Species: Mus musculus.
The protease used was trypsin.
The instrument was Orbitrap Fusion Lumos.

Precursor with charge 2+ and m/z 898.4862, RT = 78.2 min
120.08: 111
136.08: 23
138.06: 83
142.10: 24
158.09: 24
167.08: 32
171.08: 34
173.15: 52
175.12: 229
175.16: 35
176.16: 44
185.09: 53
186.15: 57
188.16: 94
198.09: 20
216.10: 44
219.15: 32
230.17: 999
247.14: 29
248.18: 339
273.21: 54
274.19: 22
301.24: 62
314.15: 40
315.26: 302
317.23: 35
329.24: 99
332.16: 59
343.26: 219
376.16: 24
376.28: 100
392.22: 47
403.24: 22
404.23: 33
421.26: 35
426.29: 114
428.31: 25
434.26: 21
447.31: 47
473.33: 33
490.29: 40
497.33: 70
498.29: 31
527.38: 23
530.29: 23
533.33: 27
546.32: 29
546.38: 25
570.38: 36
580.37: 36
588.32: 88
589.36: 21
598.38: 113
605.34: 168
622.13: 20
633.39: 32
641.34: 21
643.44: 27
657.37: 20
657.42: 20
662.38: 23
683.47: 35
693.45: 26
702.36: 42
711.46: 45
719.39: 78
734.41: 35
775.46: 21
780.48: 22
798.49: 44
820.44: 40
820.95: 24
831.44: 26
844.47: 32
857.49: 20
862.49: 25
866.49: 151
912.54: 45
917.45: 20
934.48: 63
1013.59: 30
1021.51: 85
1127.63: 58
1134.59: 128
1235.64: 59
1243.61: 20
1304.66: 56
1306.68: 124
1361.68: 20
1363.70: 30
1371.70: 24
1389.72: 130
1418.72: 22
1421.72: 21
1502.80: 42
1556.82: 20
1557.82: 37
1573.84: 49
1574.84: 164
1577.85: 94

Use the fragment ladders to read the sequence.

The precursor, m/z 898.4862 with charge state 2+, has neutral mass 1794.958 Da.

y series, read from the C-terminus, beginning at water plus a proton (19.018):
y1 175.12: +156.10 = R
y2 274.19: +99.07 = V
y3 421.26: +147.07 = F
y5 605.34: +184.08 = perhaps P + S (order unknown)
y6 719.39: +114.05 = N
y7 820.44: +101.05 = T
y8 934.48: +114.04 = N
y9 1021.51: +87.03 = S
y10 1134.59: +113.08 = L/I
y11 1235.64: +101.05 = T
y12 1306.68: +71.04 = A
From: last y ion; to: whole peptide (MH+); difference: 489.29 = perhaps L/I + M(+15.99), or P + Y, after taking off the terminal +229.16 (order unknown)

b series, N-terminal end first, starting from the mass of a proton (1.007):
b1 343.26: +342.25 = L/I with the terminal +229.16
b2 490.29: +147.03 = M(+15.99)
b4 662.38: +172.09 = perhaps A + T (order unknown)
b5 775.46: +113.08 = L/I
b6 862.49: +87.03 = S

What the steps support is [+229.1629]-LM[+15.9949]ATLSNTN(184.08 Da)FVR; they leave the rest open. L stands for leucine or isoleucine, which have the same mass.

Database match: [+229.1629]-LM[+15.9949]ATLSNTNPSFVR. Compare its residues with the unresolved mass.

184.08 = PS (calculated 184.085)
Whole peptide: calculated 1794.950 Da, measured 1794.958.

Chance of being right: 0.99
Annotated peaks:
mz,ion
175.12,y1 +R
274.19,y2 +V
421.26,y3 +F
605.34,y5 +PS
719.39,y6 +N
820.44,y7 +T
934.48,y8 +N
1021.51,y9 +S
1134.59,y10 +L
1235.64,y11 +T
1306.68,y12 +A
343.26,b1 +[+229.1629]-L
490.29,b2 +M[+15.9949]
662.38,b4 +AT
775.46,b5 +L
862.49,b6 +S
158.09,y1-NH3
404.23,y3-NH3
588.32,y5-NH3
702.36,y6-NH3
917.45,y8-NH3
1389.72,y13-CH4SO
426.29,b2-CH4SO
497.33,b3-CH4SO
598.38,b4-CH4SO
711.46,b5-CH4SO
798.49,b6-CH4SO
912.54,b7-CH4SO
1013.59,b8-CH4SO
1127.63,b9-CH4SO
315.26,a1
533.33,a3
866.49,p-CH4SO(2+)
314.15,internal PSF-H2O
332.16,internal PSF
120.08,imm(F)
230.17,cleaved tag